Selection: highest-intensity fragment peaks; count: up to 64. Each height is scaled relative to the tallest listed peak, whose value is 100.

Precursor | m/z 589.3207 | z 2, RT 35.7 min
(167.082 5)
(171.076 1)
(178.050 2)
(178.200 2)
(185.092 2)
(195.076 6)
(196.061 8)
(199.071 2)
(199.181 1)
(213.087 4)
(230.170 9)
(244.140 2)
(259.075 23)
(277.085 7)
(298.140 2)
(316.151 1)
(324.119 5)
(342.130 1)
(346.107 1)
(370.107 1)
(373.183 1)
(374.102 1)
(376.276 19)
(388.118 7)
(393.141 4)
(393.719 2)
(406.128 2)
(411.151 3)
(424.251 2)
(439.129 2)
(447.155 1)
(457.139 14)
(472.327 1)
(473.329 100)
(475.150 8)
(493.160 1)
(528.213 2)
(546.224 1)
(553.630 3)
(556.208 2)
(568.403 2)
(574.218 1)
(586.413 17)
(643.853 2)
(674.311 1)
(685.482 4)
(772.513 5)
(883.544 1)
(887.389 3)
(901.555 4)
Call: EM[Oxidation]ESVIPK[TMT6plex]
Match confidence: 99%
Modified residues: oxidation on M2 and a TMT 6/10/11-plex tag on K8 | Molecular formula: C48[13C]4H89N10[15N]O17S | Theoretical neutral mass: 1176.6263 Da | Matched intensity: 73% | Bonds covered: 6 of 7 | Source protein: Oxysterol-binding protein-related protein 1 (Osbpl1a, Q91XL9) | Residues: 862-869 | Taxon: Mus musculus | Residues the ladder does not order: E1-M2
Peaks accounted for: 213.087 is b2-CH4SO; 230.170 is intact tag; 259.075 is b2-H2O; 277.085 is b2; 298.140 is internal-ESV-H2O; 316.151 is internal-ESV; 342.130 is b3-CH4SO; 376.276 is y1; 388.118 is b3-H2O; 406.128 is b3; 473.329 is y2; 475.150 is b4-H2O; 493.160 is b4; 568.403 is y3-H2O; 574.218 is b5-H2O; 586.413 is y3; 685.482 is y4; 772.513 is y5; 883.544 is y6-H2O; 901.555 is y6

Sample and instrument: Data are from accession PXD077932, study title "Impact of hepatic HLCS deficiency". The sample comes from Mus musculus. Sample conditions: run type: fraction series; material: liver; genotype: Hlcs floxed; time: 24 h fasted; tmt mix: eGFP-injected control and iCre-injected Hlcs liver knockout; fraction: 8. Cleavage enzyme: trypsin. Acquired on Orbitrap Fusion Lumos with HCD.